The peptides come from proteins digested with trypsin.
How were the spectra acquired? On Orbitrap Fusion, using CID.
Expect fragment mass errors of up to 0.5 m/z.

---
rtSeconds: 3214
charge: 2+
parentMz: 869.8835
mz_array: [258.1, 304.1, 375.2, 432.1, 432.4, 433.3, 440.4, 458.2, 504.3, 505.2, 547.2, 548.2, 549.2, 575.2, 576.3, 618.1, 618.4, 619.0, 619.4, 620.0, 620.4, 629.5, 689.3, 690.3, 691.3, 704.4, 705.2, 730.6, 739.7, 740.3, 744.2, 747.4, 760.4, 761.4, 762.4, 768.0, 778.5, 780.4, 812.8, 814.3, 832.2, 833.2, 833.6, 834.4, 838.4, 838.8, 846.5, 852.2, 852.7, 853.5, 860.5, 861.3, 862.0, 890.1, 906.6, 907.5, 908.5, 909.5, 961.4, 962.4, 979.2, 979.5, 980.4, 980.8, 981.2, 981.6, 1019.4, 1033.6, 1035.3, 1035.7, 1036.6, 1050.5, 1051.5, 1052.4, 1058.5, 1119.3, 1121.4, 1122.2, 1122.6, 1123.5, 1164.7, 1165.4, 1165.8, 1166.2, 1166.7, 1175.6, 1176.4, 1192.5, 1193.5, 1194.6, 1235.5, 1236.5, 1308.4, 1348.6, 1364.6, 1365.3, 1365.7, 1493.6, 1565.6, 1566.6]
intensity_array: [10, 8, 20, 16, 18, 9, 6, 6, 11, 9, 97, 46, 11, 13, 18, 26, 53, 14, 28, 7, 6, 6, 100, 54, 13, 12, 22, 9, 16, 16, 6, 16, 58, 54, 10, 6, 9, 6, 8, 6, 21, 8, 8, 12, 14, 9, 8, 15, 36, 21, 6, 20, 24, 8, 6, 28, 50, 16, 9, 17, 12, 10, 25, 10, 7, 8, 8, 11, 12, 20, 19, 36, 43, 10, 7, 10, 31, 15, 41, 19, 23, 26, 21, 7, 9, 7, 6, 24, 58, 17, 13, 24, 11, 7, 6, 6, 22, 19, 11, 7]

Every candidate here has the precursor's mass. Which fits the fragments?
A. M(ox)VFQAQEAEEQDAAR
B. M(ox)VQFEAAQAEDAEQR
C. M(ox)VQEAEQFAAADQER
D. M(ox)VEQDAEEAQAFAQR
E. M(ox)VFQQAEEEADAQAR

Candidate C. The number of matched b and y ions is 4 for A, 7 for B, 20 for C, 7 for D and 4 for E.

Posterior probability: 0.99
Explained peaks: {"304.1": "y2", "432.4": "y3", "547.2": "y4", "689.3": "y6", "760.4": "y7", "907.5": "y8", "1035.7": "y9", "1164.7": "y10", "1235.5": "y11", "1364.6": "y12", "375.2": "b3", "504.3": "b4", "575.2": "b5", "704.4": "b6", "832.2": "b7", "979.5": "b8", "1050.5": "b9", "1121.4": "b10", "1192.5": "b11", "814.3": "b7-H2O", "961.4": "b8-H2O", "962.4": "b8-NH3", "1175.6": "b11-NH3", "618.4": "y5 or y11²⁺", "548.2": "y4 M+1", "690.3": "y6 M+1", "833.2": "b7 M+1"}